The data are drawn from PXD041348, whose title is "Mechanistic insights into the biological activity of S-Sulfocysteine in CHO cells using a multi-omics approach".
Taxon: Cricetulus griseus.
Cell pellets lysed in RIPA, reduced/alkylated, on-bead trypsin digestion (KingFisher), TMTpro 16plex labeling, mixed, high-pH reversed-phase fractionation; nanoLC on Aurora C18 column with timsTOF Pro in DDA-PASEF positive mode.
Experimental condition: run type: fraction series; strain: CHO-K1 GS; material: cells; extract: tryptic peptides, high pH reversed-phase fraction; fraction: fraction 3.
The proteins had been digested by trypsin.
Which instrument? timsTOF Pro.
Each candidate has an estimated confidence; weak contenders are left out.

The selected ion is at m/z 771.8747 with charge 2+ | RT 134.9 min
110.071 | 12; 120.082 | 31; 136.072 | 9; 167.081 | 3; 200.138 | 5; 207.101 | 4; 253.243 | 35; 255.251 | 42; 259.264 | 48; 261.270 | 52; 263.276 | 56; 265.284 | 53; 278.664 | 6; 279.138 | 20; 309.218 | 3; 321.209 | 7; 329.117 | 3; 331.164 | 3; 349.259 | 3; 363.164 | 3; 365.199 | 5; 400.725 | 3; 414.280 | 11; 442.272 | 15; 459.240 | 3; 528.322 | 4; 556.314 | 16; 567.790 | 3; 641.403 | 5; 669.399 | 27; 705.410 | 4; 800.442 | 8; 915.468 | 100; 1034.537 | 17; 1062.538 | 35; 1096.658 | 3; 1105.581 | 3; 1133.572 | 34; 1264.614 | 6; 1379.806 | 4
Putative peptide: (tmtpro)-HNIMDFAMPY
Confidence in the match: 0.99
Elemental formula: C64[13C]7H104N14[15N]2O18S2 | Calculated monoisotopic mass: 1541.7331 Da | Mass error: +1.1 ppm | Measured neutral mass: 1541.735 Da | Termini: one end was not made by the enzyme
Ions assigned: {"b5": 915.468, "b6": 1062.538, "b7": 1133.572, "F immonium": 120.082, "b3": 669.399, "a6": 1034.537, "b2": 556.314, "b1": 442.272, "H immonium": 110.071, "a1": 414.280, "b4": 800.442, "b8": 1264.614, "a3": 641.403, "a2": 528.322, "a7": 1105.581}